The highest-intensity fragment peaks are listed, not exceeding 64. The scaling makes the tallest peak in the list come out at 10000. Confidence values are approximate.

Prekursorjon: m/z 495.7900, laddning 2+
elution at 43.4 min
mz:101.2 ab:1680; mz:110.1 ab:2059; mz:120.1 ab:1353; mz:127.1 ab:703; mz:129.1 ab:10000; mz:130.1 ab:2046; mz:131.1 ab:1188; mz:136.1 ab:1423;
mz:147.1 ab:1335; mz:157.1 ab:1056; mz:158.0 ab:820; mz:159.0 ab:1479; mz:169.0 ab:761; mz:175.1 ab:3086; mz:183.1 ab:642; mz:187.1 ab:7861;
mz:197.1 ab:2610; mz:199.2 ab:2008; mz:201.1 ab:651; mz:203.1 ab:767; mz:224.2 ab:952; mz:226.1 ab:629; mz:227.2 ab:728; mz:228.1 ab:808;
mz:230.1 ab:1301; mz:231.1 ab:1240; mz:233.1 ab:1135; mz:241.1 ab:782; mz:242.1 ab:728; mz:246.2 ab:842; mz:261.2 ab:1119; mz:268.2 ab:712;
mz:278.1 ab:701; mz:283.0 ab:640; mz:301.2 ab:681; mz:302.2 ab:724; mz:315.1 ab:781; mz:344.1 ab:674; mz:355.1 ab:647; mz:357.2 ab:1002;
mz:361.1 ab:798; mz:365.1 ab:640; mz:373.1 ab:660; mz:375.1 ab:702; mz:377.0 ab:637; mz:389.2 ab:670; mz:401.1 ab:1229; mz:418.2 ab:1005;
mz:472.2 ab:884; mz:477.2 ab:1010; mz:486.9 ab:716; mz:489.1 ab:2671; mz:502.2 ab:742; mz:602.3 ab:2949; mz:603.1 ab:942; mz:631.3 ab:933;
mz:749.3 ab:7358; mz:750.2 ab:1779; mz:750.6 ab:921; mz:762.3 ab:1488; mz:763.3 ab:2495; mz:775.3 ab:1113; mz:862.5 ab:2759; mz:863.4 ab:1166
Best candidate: KIFLAGGER - 0.99
Modified residues: none; Explained intensity: 36%; Backbone bonds with an ion: 7 of 8; Source protein: Uncharacterized transcriptional regulator YjhU (yjhU, P39356); Protein's organism: Escherichia coli
Assignments: 101.2 [a1] | 120.1 [imm(F)] | 157.1 [y1-H2O] | 175.1 [y1] | 224.2 [b2-H2O] | 242.1 [b2] | 361.1 [y3] | 375.1 [y7^2+] | 389.2 [b3] | 401.1 [y4-NH3] | 418.2 [y4] | 486.9 [precursor-H2O^2+] | 489.1 [y5] | 502.2 [b4] | 602.3 [y6] | 603.1 [y6 isotope] | 749.3 [y7] | 750.2 [y7 isotope] | 862.5 [y8] | 863.4 [y8 isotope]

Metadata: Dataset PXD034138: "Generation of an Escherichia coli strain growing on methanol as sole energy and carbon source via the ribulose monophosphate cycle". Derived from Escherichia coli. The sample: material: cells. The protein sample was treated with trypsin for digestion. Data acquired on Orbitrap Fusion Lumos. Fragments were measured at unit resolution, so match them within 0.5 m/z.